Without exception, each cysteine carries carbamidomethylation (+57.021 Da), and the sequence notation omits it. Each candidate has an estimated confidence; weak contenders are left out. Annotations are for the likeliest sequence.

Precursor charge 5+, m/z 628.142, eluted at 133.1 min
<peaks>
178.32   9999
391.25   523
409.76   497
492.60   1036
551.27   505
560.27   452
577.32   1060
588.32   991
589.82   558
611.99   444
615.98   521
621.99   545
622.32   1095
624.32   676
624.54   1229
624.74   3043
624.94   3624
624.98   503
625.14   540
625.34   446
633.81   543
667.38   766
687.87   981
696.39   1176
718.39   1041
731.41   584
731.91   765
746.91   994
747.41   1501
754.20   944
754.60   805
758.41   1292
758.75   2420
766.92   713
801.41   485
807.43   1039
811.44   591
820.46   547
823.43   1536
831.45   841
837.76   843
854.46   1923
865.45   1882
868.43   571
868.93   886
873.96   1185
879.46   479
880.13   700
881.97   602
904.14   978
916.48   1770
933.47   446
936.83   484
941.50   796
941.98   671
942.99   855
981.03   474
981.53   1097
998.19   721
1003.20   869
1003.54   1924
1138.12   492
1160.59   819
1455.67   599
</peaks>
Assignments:
* 667.38 = y10++
* 731.41 = y11++ +Q
* 766.92 = y12++ +A
* 831.45 = y13++ +E
* 881.97 = y14++ +T
* 588.32 = y14+++
* 941.50 = y24+++
* 1003.54 = y25+++ +W
* 391.25 = z3+ +FIK
* 577.32 = z4+ +W
* 409.76 = z6++ +LK
* 823.43 = z13++
* 873.96 = z14++ +T
* 981.03 = z16++ +TL
* 758.41 = z19+++ +KPS
* 807.43 = z20+++ +F
* 879.46 = z22+++ +SE
* 998.19 = z25+++ +WIG
* 687.87 = b12++
* 492.60 = b13+++ +T
* 718.39 = c6+
* 865.45 = c7+ +F
* 696.39 = c12++
* 746.91 = c13++ +T
* 811.44 = c14++ +E
* 854.46 = c22+++
* 916.48 = c23+++ +W
* 1003.20 = c25+++ +FI
* 622.32 = b11-H2O++
* 624.54 = precursor-H2O^5
* 624.74 = precursor-NH3^5
* 624.94 = precursor-NH3^5 M+1
* 625.14 = precursor-NH3^5 M+2
* 625.34 = precursor-NH3^5 M+3
* 731.91 = y11++ M+1
* 747.41 = c13++ M+1
* 758.75 = z19+++ M+1
* 981.53 = z16++ M+1
Best candidate: KWIGSEFKPSTLTEAQQLEELKWFIK
Conf.: 99%
Elemental formula: C148H226N34O41
Bonds covered: 15 of 25
Residues the ladder does not order: I3-G4, S5-E6, K8-S10, T11-L12, Q17-E20, L21-K22, F24-I25

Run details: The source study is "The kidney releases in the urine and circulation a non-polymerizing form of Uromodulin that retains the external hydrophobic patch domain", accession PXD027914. Conditions of this sample: organism: Homo sapiens; method: Orbitrap Fusion Lumos, trypsin digest, EThcD. Digestion enzyme: trypsin. The data were collected using EThcD fragmentation.